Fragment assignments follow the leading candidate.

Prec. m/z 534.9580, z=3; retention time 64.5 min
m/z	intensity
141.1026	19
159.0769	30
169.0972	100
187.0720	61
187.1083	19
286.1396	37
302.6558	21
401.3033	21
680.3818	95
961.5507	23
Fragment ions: 680.38 is y_6 | 961.55 is y_9 | 187.07 is b_2 | 286.14 is b_3 | 159.08 is a_2 | 141.10 is internal AP-CO | 169.10 is internal AP
ID: GEVDVAAPALPLHASR, 90%
Calculated mass: 1601.8526 Da
Precursor mass error: -0.2 ppm
Matched intensity: 86%
Measured neutral mass: 1601.852 Da

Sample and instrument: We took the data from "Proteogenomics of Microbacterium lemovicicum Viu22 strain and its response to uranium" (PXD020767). The sample was taken from Microbacterium sp. LEw-1055. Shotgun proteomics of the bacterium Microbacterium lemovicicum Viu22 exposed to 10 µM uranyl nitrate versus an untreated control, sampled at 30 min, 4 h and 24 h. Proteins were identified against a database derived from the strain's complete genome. Sample conditions: strain: Viu22. Proteins were proteolysed with trypsin. Instrument used: Q Exactive HF.